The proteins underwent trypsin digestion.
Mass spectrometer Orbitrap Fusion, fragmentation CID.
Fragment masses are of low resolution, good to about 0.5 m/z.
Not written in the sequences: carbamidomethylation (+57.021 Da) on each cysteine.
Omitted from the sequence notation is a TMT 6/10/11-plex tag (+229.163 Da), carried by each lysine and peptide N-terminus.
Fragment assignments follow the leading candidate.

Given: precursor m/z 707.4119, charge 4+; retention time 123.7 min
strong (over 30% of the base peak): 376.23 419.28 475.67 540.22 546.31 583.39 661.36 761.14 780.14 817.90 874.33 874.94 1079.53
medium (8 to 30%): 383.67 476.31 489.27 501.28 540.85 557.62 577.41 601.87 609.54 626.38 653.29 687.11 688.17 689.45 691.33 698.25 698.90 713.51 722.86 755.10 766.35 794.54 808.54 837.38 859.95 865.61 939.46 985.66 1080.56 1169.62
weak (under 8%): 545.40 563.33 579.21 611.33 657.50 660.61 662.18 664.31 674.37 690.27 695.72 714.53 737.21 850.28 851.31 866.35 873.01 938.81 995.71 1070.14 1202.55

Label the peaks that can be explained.
874.33 -> y14²⁺, 583.39 -> y14³⁺, 419.28 -> b7²⁺, 376.23 -> y1, 546.31 -> y3, 1079.53 -> b9, 540.22 -> b9²⁺, 661.36 -> y4, 837.38 -> b7, 985.66 -> b17²⁺, 653.29 -> b11²⁺, 794.54 -> b14-H2O²⁺, 859.95 -> b15²⁺, 501.28 -> b3, 865.61 -> y14-H2O²⁺, 626.38 -> y15³⁺, 383.67 -> b6²⁺, 489.27 -> y2, 1080.56 -> b9 M+1, 939.46 -> y15²⁺, 1169.62 -> b21²⁺, 766.35 -> b6, 611.33 -> y9²⁺, 662.18 -> y4 M+1, 995.71 -> y16²⁺

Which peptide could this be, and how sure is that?
GTLPPAALEPQTTVIHNPVDGIK
How sure: 99%
Close rivals: none in contention

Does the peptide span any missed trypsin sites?
It has none.

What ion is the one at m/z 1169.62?
m/z 1169.62: b21²⁺, the first 21 residues (GTLPPAALEPQTTVIHNPVDG), charge 2+.